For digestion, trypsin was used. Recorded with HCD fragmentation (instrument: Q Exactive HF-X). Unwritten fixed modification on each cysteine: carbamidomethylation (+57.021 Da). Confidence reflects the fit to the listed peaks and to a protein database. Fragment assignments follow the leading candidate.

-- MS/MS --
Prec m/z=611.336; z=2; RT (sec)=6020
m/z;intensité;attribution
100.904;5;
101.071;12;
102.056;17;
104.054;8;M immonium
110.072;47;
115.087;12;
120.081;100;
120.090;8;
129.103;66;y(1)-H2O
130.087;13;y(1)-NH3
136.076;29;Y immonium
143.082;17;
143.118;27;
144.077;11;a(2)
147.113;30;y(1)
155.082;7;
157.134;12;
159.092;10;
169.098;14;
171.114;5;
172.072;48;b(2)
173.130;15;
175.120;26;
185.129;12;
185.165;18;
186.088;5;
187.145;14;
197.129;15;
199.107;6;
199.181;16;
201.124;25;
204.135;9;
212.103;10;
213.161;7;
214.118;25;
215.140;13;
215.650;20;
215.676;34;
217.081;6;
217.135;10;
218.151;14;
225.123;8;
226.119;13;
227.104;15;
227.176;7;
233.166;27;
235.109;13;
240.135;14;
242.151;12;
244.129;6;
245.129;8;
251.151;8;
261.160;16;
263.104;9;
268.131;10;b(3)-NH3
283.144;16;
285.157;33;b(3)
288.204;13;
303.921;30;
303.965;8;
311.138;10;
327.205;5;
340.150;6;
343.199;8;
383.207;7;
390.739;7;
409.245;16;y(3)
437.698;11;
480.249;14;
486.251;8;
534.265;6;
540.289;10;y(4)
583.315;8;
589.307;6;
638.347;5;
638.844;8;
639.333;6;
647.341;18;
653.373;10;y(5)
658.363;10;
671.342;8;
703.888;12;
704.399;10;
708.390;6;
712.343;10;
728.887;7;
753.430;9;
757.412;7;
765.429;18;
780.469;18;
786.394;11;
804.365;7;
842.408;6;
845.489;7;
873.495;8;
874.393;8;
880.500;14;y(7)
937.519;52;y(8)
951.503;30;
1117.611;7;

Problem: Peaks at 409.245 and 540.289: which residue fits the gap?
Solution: Observed 131.044, residue mass 131.040, matched to methionine (M).

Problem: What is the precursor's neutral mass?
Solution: Evaluating 2 × (m/z − 1.00728) gives 1220.657 Da.

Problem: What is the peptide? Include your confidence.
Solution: NGIGNLLMYVK [0.99]

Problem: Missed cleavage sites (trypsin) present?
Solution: It has none.

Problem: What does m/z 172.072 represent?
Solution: Peak m/z 172.072 -> b(2): the first 2 residues (NG), charge 1+.